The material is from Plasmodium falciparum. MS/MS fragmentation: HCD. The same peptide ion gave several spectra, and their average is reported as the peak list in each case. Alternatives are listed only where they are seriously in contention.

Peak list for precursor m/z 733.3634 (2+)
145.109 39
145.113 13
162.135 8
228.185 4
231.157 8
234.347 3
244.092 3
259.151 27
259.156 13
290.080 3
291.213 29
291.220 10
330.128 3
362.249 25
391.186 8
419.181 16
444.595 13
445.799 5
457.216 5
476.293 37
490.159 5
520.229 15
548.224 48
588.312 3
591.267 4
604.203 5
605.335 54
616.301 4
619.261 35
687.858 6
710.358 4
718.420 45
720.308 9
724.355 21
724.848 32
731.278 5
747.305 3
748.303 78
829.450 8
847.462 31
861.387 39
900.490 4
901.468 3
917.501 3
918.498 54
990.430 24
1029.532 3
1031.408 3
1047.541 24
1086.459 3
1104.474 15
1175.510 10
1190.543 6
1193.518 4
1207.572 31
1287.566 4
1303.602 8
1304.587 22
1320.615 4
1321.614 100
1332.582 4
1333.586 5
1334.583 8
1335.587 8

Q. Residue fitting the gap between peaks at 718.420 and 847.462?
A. A gap of 129.042 fits glutamate (E), residue mass 129.043.

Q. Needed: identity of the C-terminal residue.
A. Residue: lysine (K).

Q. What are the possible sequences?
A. [iTRAQ4plex]-NC[Carbamidomethyl]EAEIENAK[iTRAQ4plex], 99%

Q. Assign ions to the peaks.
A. cleaved tag 145.109; a1 231.157; int. EN 244.092; b1 259.151; int. C[Carbamidomethyl]E 290.080; y1 291.213; int. EAE 330.128; y2 362.249; a2 391.186; b2 419.181; y3 476.293; int. C[Carbamidomethyl]EAE 490.159; a3 520.229; b3 548.224; y4-17 588.312; a4 591.267; y4 605.335; b4 619.261; y5 718.420; a5 720.308; precursor-18^2+ 724.355; precursor-17^2+ 724.848; b5-17 731.278; b5 748.303; y6-18 829.450; y6 847.462; b6 861.387; y7-18 900.490; y7-17 901.468; y7 918.498; b7 990.430; y8-18 1029.532; y8 1047.541; b8-18 1086.459; b8 1104.474; b9 1175.510; y9-17 1190.543; y9 1207.572

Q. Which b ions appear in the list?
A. b1, b2, b3, b4, b5, b6, b7, b8 and b9.

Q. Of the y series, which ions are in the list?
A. y1, y2, y3, y4, y5, y6, y7, y8 and y9.

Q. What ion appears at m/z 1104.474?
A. The ion observed at m/z 1104.474 is b8. It represents the first 8 residues (NCEAEIEN), charge 1+.